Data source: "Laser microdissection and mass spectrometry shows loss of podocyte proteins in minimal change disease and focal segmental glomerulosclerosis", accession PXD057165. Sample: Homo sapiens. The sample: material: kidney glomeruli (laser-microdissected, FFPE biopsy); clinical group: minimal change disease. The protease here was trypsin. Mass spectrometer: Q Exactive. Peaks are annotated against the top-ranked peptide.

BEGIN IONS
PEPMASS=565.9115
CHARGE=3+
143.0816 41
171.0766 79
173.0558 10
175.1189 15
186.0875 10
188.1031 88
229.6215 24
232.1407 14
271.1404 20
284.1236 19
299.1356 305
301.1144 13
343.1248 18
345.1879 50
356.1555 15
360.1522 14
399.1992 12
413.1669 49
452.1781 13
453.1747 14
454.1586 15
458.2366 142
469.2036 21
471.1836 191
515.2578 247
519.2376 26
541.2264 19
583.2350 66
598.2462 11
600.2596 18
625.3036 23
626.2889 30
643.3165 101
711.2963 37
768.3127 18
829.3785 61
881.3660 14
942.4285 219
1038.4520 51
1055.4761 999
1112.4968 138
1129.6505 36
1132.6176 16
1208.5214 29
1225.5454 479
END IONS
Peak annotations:
1055.4761,y10
1225.5454,y12
299.1356,int P(ox)GQ
515.2578,y5
942.4285,y9
471.1836,b5
458.2366,y4
1112.4968,y11
643.3165,y6
171.0766,int P(ox)G
583.2350,int P(ox)GP(ox)P(ox)GE
829.3785,y8
1038.4520,y10-NH3
345.1879,y3
413.1669,int P(ox)P(ox)GE
143.0816,int P(ox)G-CO
626.2889,y6-NH3
1208.5214,y12-NH3
519.2376,y10-H2O(2+)
229.6215,y4(2+)
469.2036,int P(ox)GQP(ox)G
541.2264,int P(ox)P(ox)GEQ
284.1236,int P(ox)GP(ox)
343.1248,b4
356.1555,int GQP(ox)G
454.1586,b5-NH3
175.1189,y1
453.1747,b5-H2O
232.1407,y2
598.2462,int P(ox)P(ox)GEQG
186.0875,int GQ
173.0558,b2
ID: GDP(ox)GQP(ox)GP(ox)P(ox)GEQGP(ox)P(ox)GR 0.75
Observed mass: 1694.713 Da